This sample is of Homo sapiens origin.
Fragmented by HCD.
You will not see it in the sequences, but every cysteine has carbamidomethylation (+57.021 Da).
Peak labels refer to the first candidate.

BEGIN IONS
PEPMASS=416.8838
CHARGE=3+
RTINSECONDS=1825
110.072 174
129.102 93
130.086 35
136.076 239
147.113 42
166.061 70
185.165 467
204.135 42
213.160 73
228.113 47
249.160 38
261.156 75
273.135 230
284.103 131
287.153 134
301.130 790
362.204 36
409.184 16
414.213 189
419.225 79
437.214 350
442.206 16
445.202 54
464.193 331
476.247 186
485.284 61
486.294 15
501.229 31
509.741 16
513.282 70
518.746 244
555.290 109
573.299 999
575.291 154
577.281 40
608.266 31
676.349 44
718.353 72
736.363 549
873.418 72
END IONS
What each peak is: Imm-H at 110.072, y(1)-H2O at 129.102, y(1)-NH3 at 130.086, Imm-Y at 136.076, y(1) at 147.113, a(2) at 185.165, y(2) at 204.135, b(2) at 213.160, y(3) at 261.156, internal-YH-CO at 273.135, y(7)^2+ at 287.153, internal-YH at 301.130, y(4) at 362.204, internal-IYH at 414.213, y(5) at 419.225, y(9)^2+ at 437.214, internal-YHY at 464.193, y(6) at 476.247, a(4) at 485.284, y(10)-H2O^2+ at 509.741, b(4) at 513.282, y(10)^2+ at 518.746, y(7)-H2O at 555.290, y(7) at 573.299, y(11)^2+ at 575.291, internal-IYHY at 577.281, b(5) at 676.349, y(8)-H2O at 718.353, y(8) at 736.363, y(9) at 873.418
Leading candidate: VIYHYPGGTGGK, confident
Mods: none | Chemical formula: C58H85N15O16 | Theoretical neutral mass: 1247.6299 Da | Bonds covered: 11 of 11 | Protein's organism: Homo sapiens | Residues the ladder does not order: none